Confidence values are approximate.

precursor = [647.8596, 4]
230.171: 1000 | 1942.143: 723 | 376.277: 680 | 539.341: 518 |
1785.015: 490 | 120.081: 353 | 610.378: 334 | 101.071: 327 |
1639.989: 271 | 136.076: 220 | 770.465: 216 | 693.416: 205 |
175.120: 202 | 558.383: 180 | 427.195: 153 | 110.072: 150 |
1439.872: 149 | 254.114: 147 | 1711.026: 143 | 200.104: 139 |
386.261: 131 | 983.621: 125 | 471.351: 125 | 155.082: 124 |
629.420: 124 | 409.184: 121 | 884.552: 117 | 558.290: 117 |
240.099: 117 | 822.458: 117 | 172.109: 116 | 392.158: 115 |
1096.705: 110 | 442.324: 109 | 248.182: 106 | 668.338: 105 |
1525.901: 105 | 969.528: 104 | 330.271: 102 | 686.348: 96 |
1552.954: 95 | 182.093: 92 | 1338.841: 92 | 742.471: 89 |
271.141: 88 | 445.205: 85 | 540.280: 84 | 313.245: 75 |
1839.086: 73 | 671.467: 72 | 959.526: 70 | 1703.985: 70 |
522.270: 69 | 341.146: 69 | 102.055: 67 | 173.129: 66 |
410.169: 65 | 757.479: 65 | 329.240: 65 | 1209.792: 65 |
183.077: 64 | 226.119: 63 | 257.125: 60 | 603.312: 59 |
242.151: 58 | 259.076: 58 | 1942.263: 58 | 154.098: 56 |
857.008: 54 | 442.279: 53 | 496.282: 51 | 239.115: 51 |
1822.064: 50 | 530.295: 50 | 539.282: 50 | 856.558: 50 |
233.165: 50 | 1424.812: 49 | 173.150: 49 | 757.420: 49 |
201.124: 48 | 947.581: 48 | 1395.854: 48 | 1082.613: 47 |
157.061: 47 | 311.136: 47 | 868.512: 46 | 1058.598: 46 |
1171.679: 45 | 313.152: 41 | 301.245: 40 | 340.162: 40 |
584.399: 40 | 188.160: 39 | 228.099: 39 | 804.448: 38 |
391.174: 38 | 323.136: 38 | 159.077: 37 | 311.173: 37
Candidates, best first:
  QAASSLQQASLK[TMT6plex]LFEM[Oxidation]AYK[TMT6plex]: 99%
PTMs: a TMT 6/10/11-plex tag on K12, oxidation on M16 and a TMT 6/10/11-plex tag on K19; Molecular formula: C110[13C]8H192N26[15N]2O34S; Precursor error: +0.3 ppm; Cleavages seen: 10 of 18; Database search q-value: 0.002; Organism: Homo sapiens; Precursor neutral mass: 2587.409 Da
Peak identities:
cleaved tag: 230.17
y(1): 376.28
y(2): 539.34
imm. F: 120.08
y(3): 610.38
a(1): 101.07
y(10)-CH4SO: 1639.99
imm. Y: 136.08
y(4)-CH4SO: 693.42
int(SLK[TMT6plex]): 558.38
b(5)-H2O: 427.20
y(8)-CH4SO: 1439.87
b(3)-NH3: 254.11
y(11)-CH4SO: 1711.03
b(2): 200.10
int(ASLK[TMT6plex]): 629.42
b(6): 558.29
y(5)-CH4SO: 822.46
a(2): 172.11
b(7)-H2O: 668.34
y(6)-CH4SO: 969.53
b(7): 686.35
y(9)-CH4SO: 1552.95
b(2)-H2O: 182.09
b(3): 271.14
b(5): 445.21
b(6)-H2O: 540.28
y(12)-CH4SO: 1839.09
int(SLK[TMT6plex]L): 671.47
y(10): 1703.99
b(4)-NH3: 341.15
imm. E: 102.06
b(2)-NH3: 183.08
a(6): 530.30
b(12)-H2O: 1424.81
y(4): 757.42
y(7)-CH4SO: 1082.61
b(4)-H2O: 340.16

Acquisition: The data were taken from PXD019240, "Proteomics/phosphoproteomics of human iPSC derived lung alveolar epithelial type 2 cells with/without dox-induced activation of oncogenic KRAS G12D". The sample was prepared from Homo sapiens. Proteolysis was carried out with trypsin. The mass spectrometer used for acquisition was Q Exactive HF-X. Where isotope peaks gave a fragment's charge, it was converted to its singly charged m/z.